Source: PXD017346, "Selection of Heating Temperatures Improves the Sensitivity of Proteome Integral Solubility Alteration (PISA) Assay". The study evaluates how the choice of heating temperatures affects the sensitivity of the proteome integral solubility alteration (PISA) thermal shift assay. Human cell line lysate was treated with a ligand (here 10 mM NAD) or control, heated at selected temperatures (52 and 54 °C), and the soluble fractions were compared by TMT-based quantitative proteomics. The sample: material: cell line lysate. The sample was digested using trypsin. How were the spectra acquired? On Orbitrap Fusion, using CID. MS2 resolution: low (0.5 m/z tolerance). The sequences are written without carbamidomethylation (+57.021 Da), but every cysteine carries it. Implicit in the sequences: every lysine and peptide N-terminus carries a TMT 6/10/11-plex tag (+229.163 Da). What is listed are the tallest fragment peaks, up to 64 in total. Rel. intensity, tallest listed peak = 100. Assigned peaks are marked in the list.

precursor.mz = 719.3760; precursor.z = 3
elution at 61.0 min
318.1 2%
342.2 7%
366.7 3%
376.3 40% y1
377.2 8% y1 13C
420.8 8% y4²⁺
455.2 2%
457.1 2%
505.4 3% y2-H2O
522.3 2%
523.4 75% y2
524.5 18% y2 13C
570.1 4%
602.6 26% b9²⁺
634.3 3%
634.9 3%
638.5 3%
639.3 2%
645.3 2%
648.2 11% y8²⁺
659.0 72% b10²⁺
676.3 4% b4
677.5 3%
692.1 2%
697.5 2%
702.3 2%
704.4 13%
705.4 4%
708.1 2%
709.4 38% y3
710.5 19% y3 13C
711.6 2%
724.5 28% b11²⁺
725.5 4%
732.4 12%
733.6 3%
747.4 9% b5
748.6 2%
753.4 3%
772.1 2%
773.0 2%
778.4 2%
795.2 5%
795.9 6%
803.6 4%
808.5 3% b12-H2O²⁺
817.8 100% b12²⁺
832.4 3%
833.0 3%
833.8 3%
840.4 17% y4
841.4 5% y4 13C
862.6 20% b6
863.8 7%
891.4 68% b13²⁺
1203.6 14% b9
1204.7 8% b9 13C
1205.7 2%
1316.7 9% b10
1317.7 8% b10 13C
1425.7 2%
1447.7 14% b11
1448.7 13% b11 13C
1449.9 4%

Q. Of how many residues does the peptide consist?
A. It contains 14 residues.

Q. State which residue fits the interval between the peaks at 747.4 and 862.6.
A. Here the gap is 115.2, a match for aspartate (D) with its residue mass of 115.0.

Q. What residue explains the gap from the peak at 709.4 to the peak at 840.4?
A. Observed 131.0, residue mass 131.0, matched to methionine (M).

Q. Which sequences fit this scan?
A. EFGIADPDEIMWFK
Match probability: 0.99

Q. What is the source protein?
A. Peroxisomal acyl-coenzyme A oxidase 1 (ACOX1, Q15067), residues 76 to 89.